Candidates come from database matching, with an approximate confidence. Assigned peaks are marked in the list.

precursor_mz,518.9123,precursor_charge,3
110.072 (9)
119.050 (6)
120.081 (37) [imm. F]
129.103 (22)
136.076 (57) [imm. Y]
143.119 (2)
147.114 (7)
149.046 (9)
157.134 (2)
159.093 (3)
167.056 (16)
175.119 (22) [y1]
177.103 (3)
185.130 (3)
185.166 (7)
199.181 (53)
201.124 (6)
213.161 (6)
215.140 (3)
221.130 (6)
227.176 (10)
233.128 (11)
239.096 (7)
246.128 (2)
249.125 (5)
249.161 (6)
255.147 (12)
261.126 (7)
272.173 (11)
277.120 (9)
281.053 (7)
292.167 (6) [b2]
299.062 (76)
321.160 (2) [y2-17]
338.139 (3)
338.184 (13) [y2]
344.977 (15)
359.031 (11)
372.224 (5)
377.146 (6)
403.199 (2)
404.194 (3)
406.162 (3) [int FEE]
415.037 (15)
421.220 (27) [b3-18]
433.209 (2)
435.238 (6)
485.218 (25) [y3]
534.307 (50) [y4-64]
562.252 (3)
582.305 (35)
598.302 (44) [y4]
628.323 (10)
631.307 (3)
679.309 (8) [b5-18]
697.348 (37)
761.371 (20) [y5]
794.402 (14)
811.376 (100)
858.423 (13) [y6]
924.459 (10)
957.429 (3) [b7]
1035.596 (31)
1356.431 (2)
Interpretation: YKFEEPYLM(+15.99)YR (99%)
Theoretical neutral mass: 1553.7225 Da
Share of listed intensity explained: 34%
Cleavages seen: 7 of 10
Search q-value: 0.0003
From protein: tRNA ligase (SMACR_07337, A0A8S8ZJL0)
Observed mass: 1553.715 Da
Order not fixed by the main ion series: Y1-K2, F3-E5

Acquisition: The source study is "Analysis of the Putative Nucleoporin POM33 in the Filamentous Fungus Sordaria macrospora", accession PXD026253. Species of origin: Sordaria macrospora. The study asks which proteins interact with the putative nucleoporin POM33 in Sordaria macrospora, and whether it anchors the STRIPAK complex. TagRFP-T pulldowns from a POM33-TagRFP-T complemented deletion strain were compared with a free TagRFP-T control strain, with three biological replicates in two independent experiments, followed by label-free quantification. Sample conditions: material: mycelium; medium: biomalt maize medium (BMM), liquid; time: 3 days growth; extract: anti-TagRFP-T pulldown, in-gel tryptic digest. For digestion, trypsin was used. The data come from Q Exactive HF. These are deconvoluted peaks, so an ion of higher charge, the precursor included, can appear at its 1+ m/z.